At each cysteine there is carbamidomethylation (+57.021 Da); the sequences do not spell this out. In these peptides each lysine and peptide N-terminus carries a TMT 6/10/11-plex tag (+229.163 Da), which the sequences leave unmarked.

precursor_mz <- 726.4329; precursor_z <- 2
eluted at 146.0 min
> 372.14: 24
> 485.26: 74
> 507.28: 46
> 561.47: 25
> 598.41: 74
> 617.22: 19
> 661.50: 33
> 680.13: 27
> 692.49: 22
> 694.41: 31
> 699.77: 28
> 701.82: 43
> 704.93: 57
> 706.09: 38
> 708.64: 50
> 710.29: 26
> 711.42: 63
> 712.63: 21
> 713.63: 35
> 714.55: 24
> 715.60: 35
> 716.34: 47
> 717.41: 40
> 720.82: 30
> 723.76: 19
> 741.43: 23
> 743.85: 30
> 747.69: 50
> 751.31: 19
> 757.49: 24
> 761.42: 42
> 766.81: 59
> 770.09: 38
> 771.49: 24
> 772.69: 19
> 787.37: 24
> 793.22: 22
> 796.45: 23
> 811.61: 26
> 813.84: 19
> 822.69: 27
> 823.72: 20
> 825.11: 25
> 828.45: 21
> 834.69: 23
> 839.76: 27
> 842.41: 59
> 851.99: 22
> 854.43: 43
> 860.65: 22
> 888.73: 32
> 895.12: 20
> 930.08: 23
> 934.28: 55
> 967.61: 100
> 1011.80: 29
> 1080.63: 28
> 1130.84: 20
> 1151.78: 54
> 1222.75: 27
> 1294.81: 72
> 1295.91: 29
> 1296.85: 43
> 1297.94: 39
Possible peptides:
* AALIIQQYFR: near certain, 99%
Molecular formula: C66[13C]4H111N16[15N]O16 | Error: +0.9 ppm | Bond coverage: 5 of 9 | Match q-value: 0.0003 | Neutral mass: 1450.851 Da
Peaks accounted for:
ion	m/z
b2	372.14
y3	485.26
b4	598.41
b5	711.42
y5	741.43
y6	854.43
y7 or b7	967.61
y8	1080.63
y9	1151.78

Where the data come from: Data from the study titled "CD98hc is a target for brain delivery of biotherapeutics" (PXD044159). Species: Homo sapiens. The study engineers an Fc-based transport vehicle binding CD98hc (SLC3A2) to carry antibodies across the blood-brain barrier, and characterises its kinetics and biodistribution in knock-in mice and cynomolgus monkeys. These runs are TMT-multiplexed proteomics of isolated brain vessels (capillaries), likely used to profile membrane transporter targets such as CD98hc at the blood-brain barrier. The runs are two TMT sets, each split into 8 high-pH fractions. Proteolytic enzyme: trypsin. Instrument = Orbitrap Fusion; fragmentation = CID. The fragment scans are low resolution (about ±0.5 m/z).